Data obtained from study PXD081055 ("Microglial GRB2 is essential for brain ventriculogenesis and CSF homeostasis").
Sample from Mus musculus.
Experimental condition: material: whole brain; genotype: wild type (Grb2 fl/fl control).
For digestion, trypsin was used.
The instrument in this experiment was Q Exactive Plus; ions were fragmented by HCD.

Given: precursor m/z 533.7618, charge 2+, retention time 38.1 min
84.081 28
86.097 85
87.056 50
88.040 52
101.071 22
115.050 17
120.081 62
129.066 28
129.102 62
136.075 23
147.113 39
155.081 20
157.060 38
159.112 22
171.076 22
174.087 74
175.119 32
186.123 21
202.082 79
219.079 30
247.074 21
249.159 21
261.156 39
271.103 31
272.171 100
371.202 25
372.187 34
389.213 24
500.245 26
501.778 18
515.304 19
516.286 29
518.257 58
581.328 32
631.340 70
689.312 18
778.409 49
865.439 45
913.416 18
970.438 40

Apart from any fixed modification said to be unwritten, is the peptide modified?
None to report.

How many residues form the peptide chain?
It has 9 residues.

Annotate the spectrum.
147.113 y1, 261.156 y2, 389.213 y3, 518.257 y4, 631.340 y5, 778.409 y6, 865.439 y7, 202.082 b2, 129.102 y1-H2O, 371.202 y3-H2O, 372.187 y3-NH3, 500.245 y4-H2O, 271.103 b3-H2O, 87.056 a1, 174.087 a2, 84.081 imm. K-NH3, 86.097 imm. L/I, 101.071 imm. Q, 120.081 imm. F

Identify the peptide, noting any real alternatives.
NSSFLEQNK
How sure: high, 99%

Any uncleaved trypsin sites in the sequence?
The peptide contains none.